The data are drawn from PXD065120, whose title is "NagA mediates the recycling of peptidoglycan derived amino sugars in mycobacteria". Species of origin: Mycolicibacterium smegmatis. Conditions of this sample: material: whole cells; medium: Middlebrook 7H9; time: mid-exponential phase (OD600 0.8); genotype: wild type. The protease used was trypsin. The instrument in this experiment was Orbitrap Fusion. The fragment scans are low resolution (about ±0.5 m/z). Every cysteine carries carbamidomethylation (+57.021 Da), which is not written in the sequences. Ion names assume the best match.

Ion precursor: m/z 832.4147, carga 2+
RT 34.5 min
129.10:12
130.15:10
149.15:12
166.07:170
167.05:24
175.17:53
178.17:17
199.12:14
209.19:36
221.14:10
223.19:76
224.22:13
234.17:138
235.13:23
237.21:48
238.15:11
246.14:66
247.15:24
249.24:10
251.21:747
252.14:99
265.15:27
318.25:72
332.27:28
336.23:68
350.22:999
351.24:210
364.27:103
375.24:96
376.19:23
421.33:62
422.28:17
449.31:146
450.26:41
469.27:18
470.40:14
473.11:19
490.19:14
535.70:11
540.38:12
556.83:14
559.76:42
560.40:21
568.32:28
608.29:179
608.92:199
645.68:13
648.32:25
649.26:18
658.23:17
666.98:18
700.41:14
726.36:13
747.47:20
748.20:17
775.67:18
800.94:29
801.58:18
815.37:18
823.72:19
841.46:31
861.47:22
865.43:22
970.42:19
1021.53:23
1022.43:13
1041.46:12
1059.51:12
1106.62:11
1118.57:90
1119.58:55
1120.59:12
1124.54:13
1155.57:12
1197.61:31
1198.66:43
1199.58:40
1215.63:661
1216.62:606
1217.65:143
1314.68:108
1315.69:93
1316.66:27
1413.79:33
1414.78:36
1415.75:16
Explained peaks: 350.22 (b3), 251.21 (b2), 1215.63 (y11), 1216.62 (y11 isotope), 351.24 (b3 isotope), 608.29 (y11^2+), 449.31 (b4), 234.17 (b2-17), 1314.68 (y12), 375.24 (y3), 1315.69 (y12 isotope), 1118.57 (y10), 223.19 (a2), 246.14 (y2), 421.33 (a4), 1119.58 (y10 isotope), 175.17 (y1), 1198.66 (y11-17), 559.76 (y10^2+), 450.26 (b4 isotope), 1199.58 (y11-17 isotope), 1413.79 (y13), 1197.61 (y11-18), 332.27 (b3-18), 648.32 (y6), 1021.53 (y9), 376.19 (y3 isotope), 861.47 (y8), 747.47 (y7), 1022.43 (y9 isotope)
Candidate peptides:
1) IHVVPPCNVSADEAR (near certain, 99%)
PTMs: only the fixed ones
Calculated monoisotopic mass: 1662.8148 Da
Error: +0.0 ppm
Share of listed intensity explained: 73%
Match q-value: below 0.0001
Organism: Mycolicibacterium smegmatis
Order not shown by the fragments: I1-H2, S10-D12